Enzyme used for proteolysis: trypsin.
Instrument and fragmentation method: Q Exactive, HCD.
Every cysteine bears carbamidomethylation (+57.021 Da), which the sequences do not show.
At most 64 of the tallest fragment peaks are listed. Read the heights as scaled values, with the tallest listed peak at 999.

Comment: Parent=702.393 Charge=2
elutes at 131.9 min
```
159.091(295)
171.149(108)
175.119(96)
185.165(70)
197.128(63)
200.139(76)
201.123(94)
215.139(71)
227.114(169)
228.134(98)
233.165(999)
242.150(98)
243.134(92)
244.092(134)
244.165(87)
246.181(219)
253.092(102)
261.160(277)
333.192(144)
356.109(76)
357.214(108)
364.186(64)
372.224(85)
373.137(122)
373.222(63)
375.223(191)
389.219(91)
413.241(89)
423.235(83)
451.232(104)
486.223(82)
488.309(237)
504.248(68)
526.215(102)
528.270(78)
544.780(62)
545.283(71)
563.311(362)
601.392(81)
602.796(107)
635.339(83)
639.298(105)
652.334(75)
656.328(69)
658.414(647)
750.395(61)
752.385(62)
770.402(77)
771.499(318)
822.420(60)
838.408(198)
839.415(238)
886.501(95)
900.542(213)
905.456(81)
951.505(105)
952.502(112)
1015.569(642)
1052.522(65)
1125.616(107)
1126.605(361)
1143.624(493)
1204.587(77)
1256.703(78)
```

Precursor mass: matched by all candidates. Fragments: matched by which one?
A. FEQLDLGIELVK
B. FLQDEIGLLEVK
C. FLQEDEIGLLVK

Chosen: B (FLQDEIGLLEVK).

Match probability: 0.99
Marked peaks:
246.181 → y2
375.223 → y3
488.309 → y4
601.392 → y5
658.414 → y6
771.499 → y7
900.542 → y8
1015.569 → y9
1143.624 → y10
1256.703 → y11
261.160 → b2
389.219 → b3
504.248 → b4
357.214 → y3-H2O
1125.616 → y10-H2O
1126.605 → y10-NH3
563.311 → y10-H2O(2+)
233.165 → a2
215.139 → EI-CO internal
242.150 → LQ internal
243.134 → EI internal
244.092 → QD internal
373.137 → QDE internal
413.241 → EIGL internal
486.223 → LQDE internal